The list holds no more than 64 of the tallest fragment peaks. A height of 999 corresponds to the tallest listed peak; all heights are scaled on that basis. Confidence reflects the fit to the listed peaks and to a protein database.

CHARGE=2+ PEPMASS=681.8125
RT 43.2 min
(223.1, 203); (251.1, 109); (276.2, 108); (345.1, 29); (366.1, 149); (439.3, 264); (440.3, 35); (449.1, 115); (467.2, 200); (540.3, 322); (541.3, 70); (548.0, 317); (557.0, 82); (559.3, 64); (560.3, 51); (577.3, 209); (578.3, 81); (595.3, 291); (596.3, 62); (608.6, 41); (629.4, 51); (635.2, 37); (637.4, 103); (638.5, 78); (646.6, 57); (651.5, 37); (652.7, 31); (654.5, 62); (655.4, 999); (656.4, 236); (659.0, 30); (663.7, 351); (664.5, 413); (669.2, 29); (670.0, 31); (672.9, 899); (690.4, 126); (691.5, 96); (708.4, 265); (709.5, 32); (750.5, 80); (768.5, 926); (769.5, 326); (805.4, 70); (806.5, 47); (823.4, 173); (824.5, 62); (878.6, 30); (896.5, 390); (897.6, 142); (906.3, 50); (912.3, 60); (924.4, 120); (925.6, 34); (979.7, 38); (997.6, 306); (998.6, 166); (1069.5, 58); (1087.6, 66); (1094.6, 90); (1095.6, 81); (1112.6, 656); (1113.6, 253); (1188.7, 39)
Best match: SYDTQLDTYTR
Estimated probability: 0.99
Calculated monoisotopic mass: 1361.6099 Da
Bonds covered: 9 of 10
Neutral mass: 1361.610 Da
Residues whose order the peaks leave open: S1-Y2
Identified fragments: a2 = 223.1, b2 = 251.1, y2 = 276.2, b3 = 366.1, y3 = 439.3, y3 isotope = 440.3, y7++ or b4-H2O = 449.1, b4 = 467.2, y4 = 540.3, y4 isotope = 541.3, y9-H2O++ = 548.0, y9++ = 557.0, b5-H2O = 577.3, b5 = 595.3, b5 isotope = 596.3, y5-H2O = 637.4, y5 = 655.4, y5 isotope = 656.4, precursor-H2O++ = 672.9, b6-H2O = 690.4, b6 = 708.4, b6 isotope = 709.5, y6-H2O = 750.5, y6 = 768.5, y6 isotope = 769.5, b7-H2O = 805.4, b7 = 823.4, b7 isotope = 824.5, y7-H2O = 878.6, y7 = 896.5, y7 isotope = 897.6, b8 = 924.4, b8 isotope = 925.6, y8 = 997.6, y8 isotope = 998.6, b9-H2O = 1069.5, b9 = 1087.6, y9-H2O = 1094.6, y9 = 1112.6, y9 isotope = 1113.6, b10 = 1188.7

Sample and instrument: organism=Clostridioides difficile 050-P50-2011. Sample conditions: material: cells (cytoplasmic proteome); genotype: wild type; treatment: high iron; dose: 15 µM iron; time: exponential growth phase; medium: Clostridium difficile minimal medium (CDMM). Proteins were digested with trypsin. Instrument and fragmentation method: LTQ Orbitrap Elite, CID. Fragment m/z values are accurate only to about 0.5.